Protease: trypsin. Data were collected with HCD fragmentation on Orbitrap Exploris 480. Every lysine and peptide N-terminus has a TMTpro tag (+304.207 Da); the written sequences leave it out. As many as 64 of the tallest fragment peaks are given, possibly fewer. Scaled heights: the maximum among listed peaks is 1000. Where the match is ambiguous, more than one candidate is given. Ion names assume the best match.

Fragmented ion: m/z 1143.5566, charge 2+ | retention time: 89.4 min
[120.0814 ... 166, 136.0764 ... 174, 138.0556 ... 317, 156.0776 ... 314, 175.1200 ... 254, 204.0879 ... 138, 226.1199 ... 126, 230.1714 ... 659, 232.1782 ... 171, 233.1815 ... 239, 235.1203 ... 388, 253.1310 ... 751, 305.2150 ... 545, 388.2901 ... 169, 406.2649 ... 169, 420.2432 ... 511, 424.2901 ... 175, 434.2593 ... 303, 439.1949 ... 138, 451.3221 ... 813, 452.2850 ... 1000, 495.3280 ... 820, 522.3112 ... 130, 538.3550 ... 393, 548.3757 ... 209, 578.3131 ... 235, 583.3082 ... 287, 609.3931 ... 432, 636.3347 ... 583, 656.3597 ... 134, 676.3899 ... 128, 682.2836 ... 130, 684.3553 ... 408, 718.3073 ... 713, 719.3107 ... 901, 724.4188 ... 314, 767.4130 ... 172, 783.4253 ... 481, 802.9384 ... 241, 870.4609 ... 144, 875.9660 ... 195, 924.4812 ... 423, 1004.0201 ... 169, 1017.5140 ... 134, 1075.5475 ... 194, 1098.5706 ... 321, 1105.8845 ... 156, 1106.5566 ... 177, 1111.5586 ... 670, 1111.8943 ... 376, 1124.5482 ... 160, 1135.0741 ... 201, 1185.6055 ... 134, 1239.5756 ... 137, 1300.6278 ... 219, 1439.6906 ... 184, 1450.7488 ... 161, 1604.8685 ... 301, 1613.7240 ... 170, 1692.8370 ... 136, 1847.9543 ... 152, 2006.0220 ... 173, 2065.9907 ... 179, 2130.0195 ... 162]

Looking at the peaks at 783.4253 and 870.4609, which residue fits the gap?
gap=87.0356; residue=serine (S); residue mass=87.0320

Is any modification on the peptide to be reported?
Yes. Modification list: oxidation on M10.

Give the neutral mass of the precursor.
From (m/z − 1.00728) × 2 we get 2285.099 Da.

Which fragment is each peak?
136.0764 [immonium Y], 305.2150 [tag ion], 420.2432 [b1], 451.3221 [y1], 538.3550 [y2], 583.3082 [b2], 609.3931 [y3], 656.3597 [a3], 684.3553 [b3], 724.4188 [y4], 783.4253 [b4], 870.4609 [b5], 1098.5706 [b7], 1111.5586 [precursor-CH4SO²⁺], 1124.5482 [y8-CH4SO], 1185.6055 [b8], 1239.5756 [y9-CH4SO], 1300.6278 [b9], 1439.6906 [y11-CH4SO], 1613.7240 [b12-CH4SO]

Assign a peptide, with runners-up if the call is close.
DYTVSLDSDM(+15.99)DDASK (prob. 0.99)

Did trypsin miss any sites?
It has none.

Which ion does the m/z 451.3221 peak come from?
The signal at m/z 451.3221 corresponds to y1, namely the last residue (K), charge 1+.

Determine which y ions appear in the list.
y1, y2, y3 and y4.

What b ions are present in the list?
b1, b2, b3, b4, b5, b7, b8 and b9.